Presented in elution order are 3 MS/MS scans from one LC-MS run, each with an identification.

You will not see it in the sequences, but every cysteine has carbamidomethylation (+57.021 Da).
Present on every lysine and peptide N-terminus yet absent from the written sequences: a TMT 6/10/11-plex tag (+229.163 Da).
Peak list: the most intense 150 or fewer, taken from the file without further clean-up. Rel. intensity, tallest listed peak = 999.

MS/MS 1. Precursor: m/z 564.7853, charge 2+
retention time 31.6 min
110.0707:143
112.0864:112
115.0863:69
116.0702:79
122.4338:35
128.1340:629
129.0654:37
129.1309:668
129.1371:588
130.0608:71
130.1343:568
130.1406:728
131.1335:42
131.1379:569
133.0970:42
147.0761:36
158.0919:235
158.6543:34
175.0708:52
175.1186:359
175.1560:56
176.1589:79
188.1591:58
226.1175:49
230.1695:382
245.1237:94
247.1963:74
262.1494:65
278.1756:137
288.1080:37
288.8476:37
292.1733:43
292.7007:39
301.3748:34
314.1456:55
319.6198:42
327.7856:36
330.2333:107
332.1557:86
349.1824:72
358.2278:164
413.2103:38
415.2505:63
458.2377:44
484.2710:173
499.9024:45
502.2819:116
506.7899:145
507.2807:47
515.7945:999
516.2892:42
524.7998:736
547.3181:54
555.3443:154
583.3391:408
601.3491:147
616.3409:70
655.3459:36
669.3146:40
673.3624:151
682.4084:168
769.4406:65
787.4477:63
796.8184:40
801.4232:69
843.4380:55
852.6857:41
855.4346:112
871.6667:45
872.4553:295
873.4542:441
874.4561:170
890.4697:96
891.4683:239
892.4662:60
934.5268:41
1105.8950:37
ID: QGS[Phospho]VVSSR - firm
Interpreted peaks:
515.7945	precursor-98^2+
130.1406	reporter
129.1309	reporter
128.1340	reporter
129.1371	reporter
131.1379	reporter
130.1343	reporter
583.3391	b4-98
230.1695	cleaved tag
175.1186	y1
158.0919	y1-17
484.2710	b3-98
682.4084	b5-98
358.2278	b1
673.3624	y7-98
112.0864	imm(R-17)
330.2333	a1
245.1237	y2-17
332.1557	y3-17
349.1824	y3
616.3409	y6-98
769.4406	b6-98
262.1494	y2
415.2505	b2
547.3181	y5
175.0708	int SS
131.1335	reporter
147.0761	int SS-28

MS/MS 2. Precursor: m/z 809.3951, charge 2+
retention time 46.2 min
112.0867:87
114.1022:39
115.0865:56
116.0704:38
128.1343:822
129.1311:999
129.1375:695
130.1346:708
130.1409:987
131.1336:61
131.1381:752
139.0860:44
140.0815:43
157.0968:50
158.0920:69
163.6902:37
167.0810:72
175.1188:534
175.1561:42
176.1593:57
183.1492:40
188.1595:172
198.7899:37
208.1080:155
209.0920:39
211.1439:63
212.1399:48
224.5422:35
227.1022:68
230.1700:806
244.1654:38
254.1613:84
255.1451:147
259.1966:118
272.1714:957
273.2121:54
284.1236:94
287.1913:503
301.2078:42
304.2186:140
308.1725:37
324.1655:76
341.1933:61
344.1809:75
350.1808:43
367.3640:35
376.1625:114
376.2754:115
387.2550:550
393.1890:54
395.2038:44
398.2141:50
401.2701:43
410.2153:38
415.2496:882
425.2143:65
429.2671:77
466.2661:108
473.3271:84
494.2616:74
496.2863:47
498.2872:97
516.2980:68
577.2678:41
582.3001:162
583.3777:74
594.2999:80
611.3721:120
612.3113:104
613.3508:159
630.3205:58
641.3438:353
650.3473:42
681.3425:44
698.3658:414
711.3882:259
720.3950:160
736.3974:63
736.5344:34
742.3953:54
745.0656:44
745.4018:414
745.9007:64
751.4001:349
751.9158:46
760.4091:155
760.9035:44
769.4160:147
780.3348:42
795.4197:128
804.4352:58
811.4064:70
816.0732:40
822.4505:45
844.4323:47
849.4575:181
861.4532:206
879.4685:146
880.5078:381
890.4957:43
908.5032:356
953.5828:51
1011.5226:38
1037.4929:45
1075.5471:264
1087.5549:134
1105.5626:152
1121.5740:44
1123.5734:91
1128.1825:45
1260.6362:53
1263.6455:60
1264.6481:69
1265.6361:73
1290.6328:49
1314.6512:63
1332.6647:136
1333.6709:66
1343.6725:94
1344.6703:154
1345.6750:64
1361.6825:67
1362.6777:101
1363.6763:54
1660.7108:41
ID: GQPEGPLPSSS[Phospho]PR - good
Interpreted peaks:
129.1311	reporter
130.1409	reporter
272.1714	y2
415.2496	b2
128.1343	reporter
230.1700	cleaved tag
131.1381	reporter
130.1346	reporter
129.1375	reporter
387.2550	a2
175.1188	y1
287.1913	b1
698.3658	b5
880.5078	a7
908.5032	b7
641.3438	b4
613.3508	a4
760.4091	precursor-98^2+
1105.5626	y11-98
255.1451	y2-17
879.4685	y9-98
795.4197	b6
259.1966	a1
612.3113	y6-98
284.1236	int PEG
112.0867	imm(R-17)
254.1613	y2-18
494.2616	int PEGPL
158.0920	y1-17
227.1022	int PE
211.1439	int PL
341.1933	y3-98
131.1336	reporter
822.4505	y8-98
681.3425	b5-17
890.4957	b7-18
183.1492	int PL-28
209.0920	int PE-18

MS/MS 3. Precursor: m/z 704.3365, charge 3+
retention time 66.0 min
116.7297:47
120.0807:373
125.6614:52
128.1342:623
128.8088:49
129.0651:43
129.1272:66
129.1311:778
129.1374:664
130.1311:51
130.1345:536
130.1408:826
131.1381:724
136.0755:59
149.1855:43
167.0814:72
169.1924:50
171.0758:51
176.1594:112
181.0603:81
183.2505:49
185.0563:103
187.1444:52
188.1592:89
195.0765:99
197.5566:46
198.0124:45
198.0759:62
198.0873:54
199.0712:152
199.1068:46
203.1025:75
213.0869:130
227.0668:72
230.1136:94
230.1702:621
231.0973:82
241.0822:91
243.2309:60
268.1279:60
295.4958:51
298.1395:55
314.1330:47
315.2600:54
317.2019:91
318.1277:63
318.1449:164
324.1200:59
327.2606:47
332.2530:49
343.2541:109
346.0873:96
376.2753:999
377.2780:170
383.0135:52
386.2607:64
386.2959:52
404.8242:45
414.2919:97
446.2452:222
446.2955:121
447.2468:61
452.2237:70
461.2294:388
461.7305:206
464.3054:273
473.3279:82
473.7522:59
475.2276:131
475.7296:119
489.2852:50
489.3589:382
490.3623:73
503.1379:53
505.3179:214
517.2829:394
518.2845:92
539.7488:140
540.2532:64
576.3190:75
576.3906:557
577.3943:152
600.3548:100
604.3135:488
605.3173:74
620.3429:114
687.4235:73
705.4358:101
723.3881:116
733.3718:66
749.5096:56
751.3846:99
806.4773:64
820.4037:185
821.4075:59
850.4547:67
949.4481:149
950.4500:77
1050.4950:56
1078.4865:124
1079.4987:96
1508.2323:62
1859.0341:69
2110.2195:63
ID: SEASFS[Phospho]EEETESLK - good
Interpreted peaks:
376.2753	y1
130.1408	reporter
129.1311	reporter
131.1381	reporter
129.1374	reporter
128.1342	reporter
230.1702	cleaved tag
576.3906	y3
130.1345	reporter
604.3135	b4
517.2829	b3
489.3589	y2
120.0807	imm(F)
446.2452	b2
820.4037	b6-98
377.2780	y1 isotope
577.3943	y3 isotope
949.4481	b7-98
213.0869	int ET-18
1078.4865	b8-98
723.3881	a5
751.3846	b5
1079.4987	b8-98 isotope
518.2845	b3 isotope
317.2019	b1
231.0973	int ET
950.4500	b7-98 isotope
576.3190	a4
203.1025	int ET-28
605.3173	b4 isotope
490.3623	y2 isotope
687.4235	y4-18
129.1272	reporter
733.3718	b5-18
806.4773	y5
318.1277	int TES
447.2468	b2 isotope
821.4075	b6-98 isotope
130.1311	reporter
489.2852	a3

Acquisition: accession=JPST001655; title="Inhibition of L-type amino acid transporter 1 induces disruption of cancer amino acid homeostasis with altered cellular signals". Derived from Homo sapiens. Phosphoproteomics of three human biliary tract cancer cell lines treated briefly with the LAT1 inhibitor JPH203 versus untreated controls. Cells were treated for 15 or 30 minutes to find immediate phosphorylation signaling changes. Experimental condition: material: biliary tract cancer cells; strain: KKU-100; time: 30 min; extract: Fe(III)-IMAC phosphopeptide enrichment. Protease for the digest: trypsin. The data come from Q Exactive.